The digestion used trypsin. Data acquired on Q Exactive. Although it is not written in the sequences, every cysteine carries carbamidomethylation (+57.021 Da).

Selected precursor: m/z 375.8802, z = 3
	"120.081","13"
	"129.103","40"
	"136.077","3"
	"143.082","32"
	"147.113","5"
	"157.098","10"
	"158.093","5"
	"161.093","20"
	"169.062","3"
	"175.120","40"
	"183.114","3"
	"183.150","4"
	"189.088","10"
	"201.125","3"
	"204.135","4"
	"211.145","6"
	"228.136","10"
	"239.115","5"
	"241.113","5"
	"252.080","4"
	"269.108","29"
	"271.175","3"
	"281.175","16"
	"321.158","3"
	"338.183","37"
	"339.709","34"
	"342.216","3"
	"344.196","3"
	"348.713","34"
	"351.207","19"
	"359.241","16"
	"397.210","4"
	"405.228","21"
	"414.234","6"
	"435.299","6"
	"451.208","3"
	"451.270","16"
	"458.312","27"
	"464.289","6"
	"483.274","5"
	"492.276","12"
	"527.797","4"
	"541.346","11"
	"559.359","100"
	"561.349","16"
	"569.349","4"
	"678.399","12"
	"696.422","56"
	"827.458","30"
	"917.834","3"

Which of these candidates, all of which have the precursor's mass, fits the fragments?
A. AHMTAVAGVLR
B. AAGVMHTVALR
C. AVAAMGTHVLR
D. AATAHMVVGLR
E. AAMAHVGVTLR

Answer: B, AAGVMHTVALR.

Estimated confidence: confident, 99%
Identified fragments: y5 559.359; y6 696.422; int GV-CO 129.103; y1 175.120; int HTV 338.183; y6-H2O²⁺ 339.709; y6²⁺ 348.713; b2 143.082; y7 827.458; int MH 269.108; y4 458.312; y7-H2O²⁺ 405.228; y3 359.241; y9²⁺ 492.276; y5-H2O 541.346; int AGV 228.136; int GV 157.098; y7²⁺ 414.234; y9-H2O²⁺ 483.274; int HT 239.115; y1-NH3 158.093; int MH-CO 241.113; y10²⁺ 527.797; y2-NH3 271.175; int TV-H2O 183.114; int TV 201.125; y3-NH3 342.216